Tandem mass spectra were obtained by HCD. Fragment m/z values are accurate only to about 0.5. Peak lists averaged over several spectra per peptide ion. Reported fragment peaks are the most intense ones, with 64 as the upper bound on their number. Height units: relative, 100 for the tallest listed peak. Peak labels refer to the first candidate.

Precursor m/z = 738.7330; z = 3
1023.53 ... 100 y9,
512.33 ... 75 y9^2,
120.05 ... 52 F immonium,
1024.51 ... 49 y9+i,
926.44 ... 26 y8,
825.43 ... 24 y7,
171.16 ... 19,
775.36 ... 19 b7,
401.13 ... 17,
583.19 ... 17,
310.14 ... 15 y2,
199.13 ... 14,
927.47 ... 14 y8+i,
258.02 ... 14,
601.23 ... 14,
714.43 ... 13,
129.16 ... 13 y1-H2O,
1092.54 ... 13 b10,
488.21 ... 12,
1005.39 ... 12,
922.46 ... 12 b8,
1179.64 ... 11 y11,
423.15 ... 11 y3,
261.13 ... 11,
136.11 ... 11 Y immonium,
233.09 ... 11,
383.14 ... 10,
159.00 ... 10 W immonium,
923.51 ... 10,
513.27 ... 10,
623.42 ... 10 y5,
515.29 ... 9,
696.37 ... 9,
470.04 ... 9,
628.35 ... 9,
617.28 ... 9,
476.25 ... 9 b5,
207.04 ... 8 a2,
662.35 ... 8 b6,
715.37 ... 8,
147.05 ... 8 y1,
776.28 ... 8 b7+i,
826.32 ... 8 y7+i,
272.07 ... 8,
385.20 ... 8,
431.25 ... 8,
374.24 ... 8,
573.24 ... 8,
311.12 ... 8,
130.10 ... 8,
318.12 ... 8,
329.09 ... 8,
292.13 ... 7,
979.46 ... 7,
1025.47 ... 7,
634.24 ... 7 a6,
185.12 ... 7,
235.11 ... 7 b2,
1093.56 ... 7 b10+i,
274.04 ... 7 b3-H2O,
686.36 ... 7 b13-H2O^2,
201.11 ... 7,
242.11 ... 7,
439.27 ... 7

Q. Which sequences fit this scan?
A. FSGLAWLFLGVPTSDSLLYK
Estimated confidence: 99%

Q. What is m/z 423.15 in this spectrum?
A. m/z 423.15 is identified as y3, representing the last 3 residues (LYK), charge 1+.